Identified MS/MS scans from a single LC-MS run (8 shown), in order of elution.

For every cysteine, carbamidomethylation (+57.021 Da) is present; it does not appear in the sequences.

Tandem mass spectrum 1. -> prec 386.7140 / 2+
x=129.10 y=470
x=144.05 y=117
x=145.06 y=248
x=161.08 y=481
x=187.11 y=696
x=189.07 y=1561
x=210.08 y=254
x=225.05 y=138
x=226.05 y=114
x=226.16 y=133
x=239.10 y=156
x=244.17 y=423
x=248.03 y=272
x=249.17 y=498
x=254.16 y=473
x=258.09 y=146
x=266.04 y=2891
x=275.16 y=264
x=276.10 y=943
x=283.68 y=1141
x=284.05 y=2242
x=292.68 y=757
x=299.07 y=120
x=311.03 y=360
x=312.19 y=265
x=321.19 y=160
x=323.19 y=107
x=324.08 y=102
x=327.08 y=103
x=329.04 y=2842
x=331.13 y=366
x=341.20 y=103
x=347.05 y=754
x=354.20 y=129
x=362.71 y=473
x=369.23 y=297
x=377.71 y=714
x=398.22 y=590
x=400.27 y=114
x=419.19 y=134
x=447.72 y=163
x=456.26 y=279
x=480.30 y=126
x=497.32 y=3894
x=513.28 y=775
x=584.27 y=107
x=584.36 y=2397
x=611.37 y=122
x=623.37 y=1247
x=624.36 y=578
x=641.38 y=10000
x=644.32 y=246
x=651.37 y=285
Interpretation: MGSPRPK
Estimated confidence: near certain, 98%
Calculated mass: 771.4061 Da
Mass error: +9.4 ppm
Residues the ladder does not order: P6-K7
Fragment assignments: 244.17 y2 | 400.27 y3 | 497.32 y4 | 249.17 y4 2+ | 584.36 y5 | 292.68 y5 2+ | 641.38 y6 | 321.19 y6 2+ | 189.07 b2 | 276.10 b3 | 129.10 y1-H2O | 226.16 y2-H2O | 480.30 y4-NH3 | 283.68 y5-H2O 2+ | 623.37 y6-H2O | 312.19 y6-H2O 2+ | 258.09 b3-H2O | 161.08 a2 | 377.71 p-H2O 2+ | 145.06 internal GS | 254.16 internal PR | 323.19 internal SPR-H2O | 341.20 internal SPR | 398.22 internal GSPR

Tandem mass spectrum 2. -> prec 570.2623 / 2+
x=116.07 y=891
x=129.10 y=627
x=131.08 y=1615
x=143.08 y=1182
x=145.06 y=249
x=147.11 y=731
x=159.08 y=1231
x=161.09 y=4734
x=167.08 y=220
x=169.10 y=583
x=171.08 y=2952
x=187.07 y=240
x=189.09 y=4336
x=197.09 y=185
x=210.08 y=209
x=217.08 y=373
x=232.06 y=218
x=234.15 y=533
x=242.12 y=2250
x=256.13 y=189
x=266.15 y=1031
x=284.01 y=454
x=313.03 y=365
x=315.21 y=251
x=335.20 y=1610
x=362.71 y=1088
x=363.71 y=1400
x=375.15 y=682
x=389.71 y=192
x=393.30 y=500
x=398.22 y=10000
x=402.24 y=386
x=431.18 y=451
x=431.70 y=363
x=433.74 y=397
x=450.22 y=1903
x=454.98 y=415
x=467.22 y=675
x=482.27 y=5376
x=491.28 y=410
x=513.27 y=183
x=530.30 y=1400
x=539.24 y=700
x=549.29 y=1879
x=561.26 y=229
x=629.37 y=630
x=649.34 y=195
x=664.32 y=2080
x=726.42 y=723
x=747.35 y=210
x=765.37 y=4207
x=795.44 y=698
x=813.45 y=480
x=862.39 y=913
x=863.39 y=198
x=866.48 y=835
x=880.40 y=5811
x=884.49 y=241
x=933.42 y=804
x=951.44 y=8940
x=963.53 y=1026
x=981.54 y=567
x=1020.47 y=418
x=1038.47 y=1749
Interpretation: TSADTDVDTSK
Estimated confidence: near certain, 99%
Calculated mass: 1138.4990 Da
Mass error: +9.7 ppm
Residues the ladder does not order: none
Fragment assignments: 147.11 y1 | 234.15 y2 | 335.20 y3 | 450.22 y4 | 549.29 y5 | 664.32 y6 | 765.37 y7 | 880.40 y8 | 951.44 y9 | 1038.47 y10 | 189.09 b2 | 375.15 b4 | 129.10 y1-H2O | 747.35 y7-H2O | 862.39 y8-H2O | 431.70 y8-H2O 2+ | 933.42 y9-H2O | 467.22 y9-H2O 2+ | 171.08 b2-H2O | 242.12 b3-H2O | 161.09 a2 | 561.26 p-H2O 2+ | 187.07 internal AD | 217.08 internal DT | 431.18 internal DTDV
Another precursor seems to contribute: SAPASPVQSPAK (2+, m/z 570.31): 159.08 b2 | 256.13 b3 | 315.21 y3 | 402.24 y4 | 530.30 y5 | 629.37 y6 | 813.45 y8 | 884.49 y9 | 981.54 y10

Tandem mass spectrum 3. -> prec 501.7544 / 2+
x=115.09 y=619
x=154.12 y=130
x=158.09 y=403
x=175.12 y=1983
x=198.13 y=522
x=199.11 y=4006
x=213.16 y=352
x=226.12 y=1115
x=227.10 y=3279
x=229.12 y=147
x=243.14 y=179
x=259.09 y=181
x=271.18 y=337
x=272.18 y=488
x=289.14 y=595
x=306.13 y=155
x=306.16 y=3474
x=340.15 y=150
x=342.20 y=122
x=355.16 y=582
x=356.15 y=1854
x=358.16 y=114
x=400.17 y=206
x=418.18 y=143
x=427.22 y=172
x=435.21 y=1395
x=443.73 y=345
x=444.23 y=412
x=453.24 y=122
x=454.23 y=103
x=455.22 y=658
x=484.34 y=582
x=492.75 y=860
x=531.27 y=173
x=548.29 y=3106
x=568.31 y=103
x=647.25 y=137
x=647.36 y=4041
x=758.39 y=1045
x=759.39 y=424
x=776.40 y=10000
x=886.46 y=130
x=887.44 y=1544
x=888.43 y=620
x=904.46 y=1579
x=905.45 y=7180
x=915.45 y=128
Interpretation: PQ[Deamidated]EVLEMR
Estimated confidence: near certain, 99%
Calculated mass: 1001.4852 Da
Mass error: +9.0 ppm
Residues the ladder does not order: none
Fragment assignments: 175.12 y1 | 306.16 y2 | 435.21 y3 | 548.29 y4 | 647.36 y5 | 776.40 y6 | 905.45 y7 | 227.10 b2 | 356.15 b3 | 455.22 b4 | 568.31 b5 | 158.09 y1-NH3 | 289.14 y2-NH3 | 418.18 y3-NH3 | 531.27 y4-NH3 | 758.39 y6-H2O | 887.44 y7-H2O | 888.43 y7-NH3 | 199.11 a2 | 427.22 a4 | 492.75 p-H2O 2+ | 213.16 internal VL | 229.12 internal EV | 243.14 internal LE | 259.09 internal Q[Deamidated]E | 340.15 internal Q[Deamidated]EV-H2O | 342.20 internal EVL | 358.16 internal Q[Deamidated]EV

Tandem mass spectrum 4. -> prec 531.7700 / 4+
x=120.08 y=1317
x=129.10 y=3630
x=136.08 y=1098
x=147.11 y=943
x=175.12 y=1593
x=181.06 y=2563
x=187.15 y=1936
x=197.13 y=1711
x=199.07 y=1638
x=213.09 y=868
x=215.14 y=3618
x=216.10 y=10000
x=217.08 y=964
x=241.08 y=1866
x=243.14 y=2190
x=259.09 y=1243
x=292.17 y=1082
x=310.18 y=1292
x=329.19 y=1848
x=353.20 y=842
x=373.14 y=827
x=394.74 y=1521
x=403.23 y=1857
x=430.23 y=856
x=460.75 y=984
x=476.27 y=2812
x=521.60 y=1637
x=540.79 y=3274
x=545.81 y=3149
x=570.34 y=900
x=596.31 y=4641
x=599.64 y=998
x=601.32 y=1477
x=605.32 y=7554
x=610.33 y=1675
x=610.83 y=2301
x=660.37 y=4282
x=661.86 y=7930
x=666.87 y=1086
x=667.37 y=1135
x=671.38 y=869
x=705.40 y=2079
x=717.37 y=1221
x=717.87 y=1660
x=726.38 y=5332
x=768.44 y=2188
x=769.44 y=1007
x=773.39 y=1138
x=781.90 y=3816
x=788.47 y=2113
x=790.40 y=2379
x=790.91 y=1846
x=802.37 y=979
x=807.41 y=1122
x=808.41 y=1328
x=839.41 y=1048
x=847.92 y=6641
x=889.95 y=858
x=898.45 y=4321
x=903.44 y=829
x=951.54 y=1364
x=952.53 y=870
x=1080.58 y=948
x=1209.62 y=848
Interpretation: SQLTDQELEEYKKEVER
Estimated confidence: near certain, 99%
Calculated mass: 2123.0382 Da
Mass error: +5.9 ppm
Residues the ladder does not order: S1-Q2, D5-Q6, K13-E14, V15-E16
Fragment assignments: 175.12 y1 | 403.23 y3 | 660.37 y5 | 788.47 y6 | 394.74 y6 2+ | 951.54 y7 | 476.27 y7 2+ | 1080.58 y8 | 540.79 y8 2+ | 1209.62 y9 | 605.32 y9 2+ | 661.86 y10 2+ | 726.38 y11 2+ | 847.92 y13 2+ | 898.45 y14 2+ | 216.10 b2 | 329.19 b3 | 430.23 b4 | 802.37 b7 | 596.31 y9-H2O 2+ | 717.37 y11-H2O 2+ | 717.87 y11-NH3 2+ | 781.90 y12-NH3 2+ | 839.41 y13-NH3 2+ | 199.07 b2-NH3 | 187.15 internal LT-CO | 197.13 internal LT-H2O | 215.14 internal LT | 217.08 internal TD | 241.08 internal EE-H2O | 243.14 internal EL | 259.09 internal EE | 292.17 internal YK | 373.14 internal DQE | 136.08 Imm-Y

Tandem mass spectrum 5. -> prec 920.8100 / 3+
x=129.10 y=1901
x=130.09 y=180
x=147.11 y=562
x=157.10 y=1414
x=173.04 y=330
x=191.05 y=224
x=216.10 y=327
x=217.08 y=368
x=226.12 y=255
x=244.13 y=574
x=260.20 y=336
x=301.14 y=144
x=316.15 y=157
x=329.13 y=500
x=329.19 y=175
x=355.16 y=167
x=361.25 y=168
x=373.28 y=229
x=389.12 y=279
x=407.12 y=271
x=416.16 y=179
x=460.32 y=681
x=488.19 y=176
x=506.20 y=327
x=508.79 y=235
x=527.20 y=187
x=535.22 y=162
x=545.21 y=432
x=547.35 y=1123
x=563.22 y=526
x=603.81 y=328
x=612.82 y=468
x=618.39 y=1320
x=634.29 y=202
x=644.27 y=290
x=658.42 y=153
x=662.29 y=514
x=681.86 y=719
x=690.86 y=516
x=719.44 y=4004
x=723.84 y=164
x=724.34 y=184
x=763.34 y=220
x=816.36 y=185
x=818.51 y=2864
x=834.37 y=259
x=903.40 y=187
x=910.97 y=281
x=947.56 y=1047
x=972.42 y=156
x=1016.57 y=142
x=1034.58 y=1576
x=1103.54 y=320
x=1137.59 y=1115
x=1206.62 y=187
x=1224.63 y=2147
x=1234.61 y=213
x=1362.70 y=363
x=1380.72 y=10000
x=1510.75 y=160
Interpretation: KEQDHFLISPKGVSCSEVTASSLIK
Estimated confidence: very likely, 90%
Calculated mass: 2759.4164 Da
Mass error: -3.0 ppm
Residues the ladder does not order: K1-G12, V13-C15
Fragment assignments: 147.11 y1 | 260.20 y2 | 373.28 y3 | 460.32 y4 | 547.35 y5 | 618.39 y6 | 719.44 y7 | 818.51 y8 | 947.56 y9 | 1034.58 y10 | 690.86 y13 2+ | 129.10 y1-H2O | 130.09 y1-NH3 | 1016.57 y10-H2O | 508.79 y10-H2O 2+ | 1362.70 y13-H2O | 157.10 internal GV | 217.08 internal SE | 226.12 internal GVS-H2O | 244.13 internal GVS | 316.15 internal SEV

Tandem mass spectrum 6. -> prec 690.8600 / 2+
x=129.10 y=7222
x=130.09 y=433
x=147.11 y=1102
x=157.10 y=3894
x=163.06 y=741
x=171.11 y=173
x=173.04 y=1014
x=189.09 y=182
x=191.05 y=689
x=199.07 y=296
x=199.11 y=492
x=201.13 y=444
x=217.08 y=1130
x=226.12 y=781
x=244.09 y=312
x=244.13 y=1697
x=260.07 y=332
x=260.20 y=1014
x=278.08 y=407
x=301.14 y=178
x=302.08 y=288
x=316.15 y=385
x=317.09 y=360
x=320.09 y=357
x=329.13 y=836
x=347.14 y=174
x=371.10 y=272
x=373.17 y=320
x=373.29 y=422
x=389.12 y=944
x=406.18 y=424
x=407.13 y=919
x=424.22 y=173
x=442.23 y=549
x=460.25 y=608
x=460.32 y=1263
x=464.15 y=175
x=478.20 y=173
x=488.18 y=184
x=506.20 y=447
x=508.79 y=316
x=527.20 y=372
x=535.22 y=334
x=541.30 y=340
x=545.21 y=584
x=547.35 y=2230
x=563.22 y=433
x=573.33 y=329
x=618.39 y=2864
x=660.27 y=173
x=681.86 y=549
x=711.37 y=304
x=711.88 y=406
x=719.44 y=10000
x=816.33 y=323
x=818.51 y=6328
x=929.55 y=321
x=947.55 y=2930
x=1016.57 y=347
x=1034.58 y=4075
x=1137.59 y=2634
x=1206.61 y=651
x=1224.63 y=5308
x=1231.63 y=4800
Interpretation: VSCSEVTASSLIK
Estimated confidence: near certain, 99%
Calculated mass: 1379.6966 Da
Mass error: +6.4 ppm
Residues the ladder does not order: V1-C3
Fragment assignments: 147.11 y1 | 260.20 y2 | 373.29 y3 | 460.32 y4 | 547.35 y5 | 618.39 y6 | 719.44 y7 | 818.51 y8 | 947.55 y9 | 1034.58 y10 | 347.14 b3 | 563.22 b5 | 129.10 y1-H2O | 130.09 y1-NH3 | 929.55 y9-H2O | 1016.57 y10-H2O | 508.79 y10-H2O 2+ | 329.13 b3-H2O | 545.21 b5-H2O | 535.22 a5 | 681.86 p-H2O 2+ | 189.09 internal SE-CO | 199.07 internal SE-H2O | 201.13 internal VT | 217.08 internal SE | 316.15 internal SEV | 464.15 internal SCSE

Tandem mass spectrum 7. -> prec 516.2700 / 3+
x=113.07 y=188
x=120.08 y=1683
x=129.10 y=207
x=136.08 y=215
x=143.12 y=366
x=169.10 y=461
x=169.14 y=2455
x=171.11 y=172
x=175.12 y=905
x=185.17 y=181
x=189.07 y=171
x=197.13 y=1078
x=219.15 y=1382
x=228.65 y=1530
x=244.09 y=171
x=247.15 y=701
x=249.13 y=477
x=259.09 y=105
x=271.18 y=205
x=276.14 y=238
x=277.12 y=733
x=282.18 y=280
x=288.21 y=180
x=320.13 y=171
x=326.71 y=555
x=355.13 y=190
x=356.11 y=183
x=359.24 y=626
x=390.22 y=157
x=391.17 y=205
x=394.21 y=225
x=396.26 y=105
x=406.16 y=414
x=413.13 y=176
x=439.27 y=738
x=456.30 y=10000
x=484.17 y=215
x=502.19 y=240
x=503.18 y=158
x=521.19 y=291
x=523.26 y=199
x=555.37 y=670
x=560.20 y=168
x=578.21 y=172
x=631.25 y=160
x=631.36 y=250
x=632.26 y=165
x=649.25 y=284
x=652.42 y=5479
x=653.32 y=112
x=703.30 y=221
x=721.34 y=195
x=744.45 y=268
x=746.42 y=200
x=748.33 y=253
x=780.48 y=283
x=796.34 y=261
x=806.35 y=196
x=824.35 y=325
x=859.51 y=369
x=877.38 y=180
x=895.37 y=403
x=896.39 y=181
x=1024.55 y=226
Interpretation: FVFEEDGAPVPALR
Estimated confidence: near certain, 99%
Calculated mass: 1545.7827 Da
Mass error: +3.5 ppm
Residues the ladder does not order: F1-V2, E5-D6
Fragment assignments: 175.12 y1 | 288.21 y2 | 359.24 y3 | 456.30 y4 | 228.65 y4 2+ | 555.37 y5 | 652.42 y6 | 326.71 y6 2+ | 780.48 y8 | 1024.55 y10 | 247.15 b2 | 394.21 b3 | 523.26 b4 | 824.35 b7 | 271.18 y2-NH3 | 439.27 y4-NH3 | 806.35 b7-H2O | 877.38 b8-H2O | 219.15 a2 | 169.10 internal AP | 169.14 internal PV-CO | 197.13 internal PV | 244.09 internal DGA | 249.13 internal FE-CO | 259.09 internal EE | 277.12 internal FE | 282.18 internal PAL | 406.16 internal FEE | 521.19 internal FEED | 120.08 Imm-F

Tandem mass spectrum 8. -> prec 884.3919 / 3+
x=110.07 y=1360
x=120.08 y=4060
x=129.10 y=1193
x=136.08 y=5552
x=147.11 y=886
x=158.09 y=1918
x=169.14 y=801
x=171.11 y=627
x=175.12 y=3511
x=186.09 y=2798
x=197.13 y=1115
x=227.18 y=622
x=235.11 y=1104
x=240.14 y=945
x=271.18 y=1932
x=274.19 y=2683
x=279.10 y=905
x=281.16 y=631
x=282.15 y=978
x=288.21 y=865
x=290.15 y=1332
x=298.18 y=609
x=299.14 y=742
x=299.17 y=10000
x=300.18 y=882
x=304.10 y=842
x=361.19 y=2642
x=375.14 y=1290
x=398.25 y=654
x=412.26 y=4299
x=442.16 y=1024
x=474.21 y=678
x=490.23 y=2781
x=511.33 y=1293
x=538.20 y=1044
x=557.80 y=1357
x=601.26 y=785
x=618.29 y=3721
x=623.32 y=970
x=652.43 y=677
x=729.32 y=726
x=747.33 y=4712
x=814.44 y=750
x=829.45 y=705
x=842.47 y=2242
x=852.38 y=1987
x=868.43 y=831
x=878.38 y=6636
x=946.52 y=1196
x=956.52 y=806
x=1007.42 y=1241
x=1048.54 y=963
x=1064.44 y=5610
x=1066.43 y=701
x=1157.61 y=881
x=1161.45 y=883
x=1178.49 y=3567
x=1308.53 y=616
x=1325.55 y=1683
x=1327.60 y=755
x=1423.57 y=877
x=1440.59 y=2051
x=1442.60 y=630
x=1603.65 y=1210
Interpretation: NALLVGDMAYYDFNGEMEQEADR
Estimated confidence: near certain, 99%
Calculated mass: 2650.1316 Da
Mass error: +8.4 ppm
Residues the ladder does not order: N1-A2, G6-Y10
Fragment assignments: 175.12 y1 | 290.15 y2 | 361.19 y3 | 490.23 y4 | 618.29 y5 | 747.33 y6 | 878.38 y7 | 1007.42 y8 | 1064.44 y9 | 1178.49 y10 | 1325.55 y11 | 1440.59 y12 | 1603.65 y13 | 186.09 b2 | 299.17 b3 | 412.26 b4 | 511.33 b5 | 601.26 y5-NH3 | 729.32 y6-H2O | 1161.45 y10-NH3 | 1308.53 y11-NH3 | 1423.57 y12-NH3 | 281.16 b3-H2O | 282.15 b3-NH3 | 868.43 b9-NH3 | 158.09 a2 | 271.18 a3 | 227.18 internal LL | 235.11 internal AY | 279.10 internal YD | 304.10 internal GDM | 375.14 internal GDMA | 442.16 internal YYD | 120.08 Imm-F | 136.08 Imm-Y

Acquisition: Organism(s): Homo sapiens. Dissociation method: HCD.